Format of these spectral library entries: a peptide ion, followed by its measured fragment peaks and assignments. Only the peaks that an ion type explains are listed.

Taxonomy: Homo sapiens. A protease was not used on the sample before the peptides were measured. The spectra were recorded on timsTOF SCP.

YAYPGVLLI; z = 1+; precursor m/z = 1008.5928
611.415 : 1000 y6
367.236 : 452 internal PGVL
651.314 : 434 b6
480.321 : 365 internal PGVLL
764.400 : 252 b7
623.324 : 219 a6
877.486 : 142 b8
774.478 : 135 y7
398.173 : 135 b3
254.152 : 117 internal PGV
736.401 : 80 a7
417.213 : 79 internal YPGV
318.149 : 62 internal YPG
495.223 : 49 b4
332.161 : 48 internal AYP
Reliability: 99%

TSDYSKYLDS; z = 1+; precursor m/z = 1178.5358
845.370 : 1000 b7
625.319 : 645 y5
682.306 : 478 b6
958.462 : 474 b8
554.208 : 363 b5
304.115 : 271 b3
439.182 : 268 a4
536.200 : 215 b5-H2O
712.352 : 214 y6
1160.530 : 206 precursor-H2O
1073.485 : 202 b9
664.296 : 200 b6-H2O
817.383 : 198 a7
467.182 : 192 b4
379.202 : 154 internal YSK
366.132 : 154 internal SDY
607.313 : 120 y5-H2O
520.279 : 117 internal KYLD
875.416 : 102 y7
526.210 : 98 a5
542.266 : 82 internal YSKY
494.224 : 60 internal DYSK
Reliability: 99%

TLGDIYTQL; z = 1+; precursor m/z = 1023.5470
387.190 : 1000 b4
645.322 : 850 b6-H2O
500.270 : 776 b5
635.345 : 471 a6
764.391 : 470 b7
524.269 : 434 y4
482.263 : 413 b5-H2O
506.263 : 382 y4-H2O
663.345 : 332 b6
746.373 : 331 b7-H2O
472.277 : 329 a5
369.180 : 259 b4-H2O
619.336 : 240 y5-H2O
892.437 : 239 b8
875.423 : 216 b8-NH3
637.358 : 190 y5
361.207 : 183 y3
215.139 : 151 b2
809.424 : 135 y7
286.142 : 132 internal LGD
791.388 : 128 y7-H2O
Reliability: 99%